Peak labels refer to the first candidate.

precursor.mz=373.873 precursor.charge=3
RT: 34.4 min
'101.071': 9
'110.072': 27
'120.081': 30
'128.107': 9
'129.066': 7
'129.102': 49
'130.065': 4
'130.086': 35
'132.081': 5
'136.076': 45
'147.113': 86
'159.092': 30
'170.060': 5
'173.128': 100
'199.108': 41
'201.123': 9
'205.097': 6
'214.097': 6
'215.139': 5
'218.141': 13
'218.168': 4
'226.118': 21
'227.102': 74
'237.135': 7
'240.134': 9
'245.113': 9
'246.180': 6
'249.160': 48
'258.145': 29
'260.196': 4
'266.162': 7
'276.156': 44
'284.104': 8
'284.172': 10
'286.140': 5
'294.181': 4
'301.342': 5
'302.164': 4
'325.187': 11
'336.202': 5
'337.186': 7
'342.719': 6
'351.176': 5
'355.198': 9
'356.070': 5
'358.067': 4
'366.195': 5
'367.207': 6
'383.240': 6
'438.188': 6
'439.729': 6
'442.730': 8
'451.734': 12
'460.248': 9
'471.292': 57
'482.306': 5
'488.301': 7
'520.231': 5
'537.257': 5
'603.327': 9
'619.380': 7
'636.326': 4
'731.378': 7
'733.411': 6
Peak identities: {"110.072": "H immonium", "129.102": "y1-H2O", "130.086": "y1-NH3", "147.113": "y1", "159.092": "W immonium", "173.128": "a2", "201.123": "b2", "266.162": "y2-H2O", "284.172": "y2", "336.202": "HVV internal", "351.176": "NHV internal", "367.207": "y6^2", "383.240": "y3", "438.188": "WNH internal", "451.734": "y7-NH3^2", "460.248": "y7^2", "482.306": "y4", "537.257": "WNHV internal", "733.411": "y6"}
Candidates, best first:
1) SIWNHVVHK, 0.99
Modified residues: none
Calculated monoisotopic mass: 1118.5985 Da
Share of listed intensity explained: 40%

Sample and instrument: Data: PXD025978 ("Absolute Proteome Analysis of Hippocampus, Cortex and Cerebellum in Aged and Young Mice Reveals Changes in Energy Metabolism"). The sample was obtained from Mus musculus. Proteins were proteolysed with trypsin. The mass spectrometer used was Q Exactive HF, with HCD as the fragmentation method.